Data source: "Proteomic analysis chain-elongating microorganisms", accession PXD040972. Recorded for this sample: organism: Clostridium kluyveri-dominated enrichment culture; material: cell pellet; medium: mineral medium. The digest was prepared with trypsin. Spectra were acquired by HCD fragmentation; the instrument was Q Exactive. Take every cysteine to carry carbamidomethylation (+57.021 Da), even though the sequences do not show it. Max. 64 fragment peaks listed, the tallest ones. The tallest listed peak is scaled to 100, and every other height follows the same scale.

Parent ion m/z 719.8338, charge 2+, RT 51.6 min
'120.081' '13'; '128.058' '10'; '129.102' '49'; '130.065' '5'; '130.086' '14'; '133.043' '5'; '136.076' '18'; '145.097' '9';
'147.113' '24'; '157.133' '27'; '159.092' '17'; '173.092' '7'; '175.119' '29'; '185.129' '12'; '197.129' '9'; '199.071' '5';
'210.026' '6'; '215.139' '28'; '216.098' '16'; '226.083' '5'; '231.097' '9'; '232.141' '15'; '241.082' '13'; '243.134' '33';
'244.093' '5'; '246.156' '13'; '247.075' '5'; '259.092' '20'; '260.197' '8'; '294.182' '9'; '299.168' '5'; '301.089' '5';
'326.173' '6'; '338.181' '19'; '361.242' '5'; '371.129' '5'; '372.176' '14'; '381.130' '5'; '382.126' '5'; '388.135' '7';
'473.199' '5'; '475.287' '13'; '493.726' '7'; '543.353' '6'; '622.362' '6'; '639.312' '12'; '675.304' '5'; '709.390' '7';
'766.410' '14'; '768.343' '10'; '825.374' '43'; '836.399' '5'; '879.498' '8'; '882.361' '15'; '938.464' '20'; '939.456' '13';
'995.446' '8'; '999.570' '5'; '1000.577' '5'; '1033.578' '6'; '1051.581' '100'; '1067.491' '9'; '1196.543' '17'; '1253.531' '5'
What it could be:
1) IEEELGETAEYR - 0.90
Formula: C61H95N15O25
Mass error: -6.5 ppm
Intensity explained: 30%
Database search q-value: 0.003
Peak assignments: [(136.076, "Y immonium"), (175.119, "y1"), (215.139, "a2"), (243.134, "b2"), (338.181, "y2"), (372.176, "b3"), (388.135, "int(EEE)"), (639.312, "y5"), (768.343, "y6"), (825.374, "y7"), (938.464, "y8"), (1067.491, "y9"), (1196.543, "y10")]